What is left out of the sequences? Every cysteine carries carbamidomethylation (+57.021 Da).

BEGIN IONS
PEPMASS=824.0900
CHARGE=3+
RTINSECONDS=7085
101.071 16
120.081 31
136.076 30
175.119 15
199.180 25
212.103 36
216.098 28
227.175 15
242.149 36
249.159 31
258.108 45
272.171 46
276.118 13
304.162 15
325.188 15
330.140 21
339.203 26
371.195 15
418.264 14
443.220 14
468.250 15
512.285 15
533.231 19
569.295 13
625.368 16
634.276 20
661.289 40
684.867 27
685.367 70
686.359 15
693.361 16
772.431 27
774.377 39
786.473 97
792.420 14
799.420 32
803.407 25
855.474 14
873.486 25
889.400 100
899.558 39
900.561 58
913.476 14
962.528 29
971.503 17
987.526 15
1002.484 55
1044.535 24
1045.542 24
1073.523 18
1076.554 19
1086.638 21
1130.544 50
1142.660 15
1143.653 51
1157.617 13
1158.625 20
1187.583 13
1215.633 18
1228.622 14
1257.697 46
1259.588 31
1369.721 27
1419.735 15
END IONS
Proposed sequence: LQAQALFTPLQEGAIDIQNDER
Conf.: firm, 99%
Error: -0.7 ppm
Matched intensity: 37%
Bonds covered: 15 of 21
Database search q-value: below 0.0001
Neutral mass: 2469.248 Da
Assignments: y7 889.40, y8 1002.48, y10 1130.54, internal EGA 258.11, y5 661.29, y6 774.38, b2 242.15, immonium F 120.08, y11 1259.59, b7 772.43, internal PLQ 339.20, b8 873.49, y4 533.23, y9 1073.52, immonium Q 101.07, b6 625.37, y2 304.16, internal LQE 371.20, y1 175.12, b5 512.29, b8-H2O 855.47

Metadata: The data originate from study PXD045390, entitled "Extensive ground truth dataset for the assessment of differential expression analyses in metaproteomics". The peptides come from proteins digested with trypsin. The peptide ions were fragmented by HCD; the mass spectrometer was Orbitrap Exploris 480.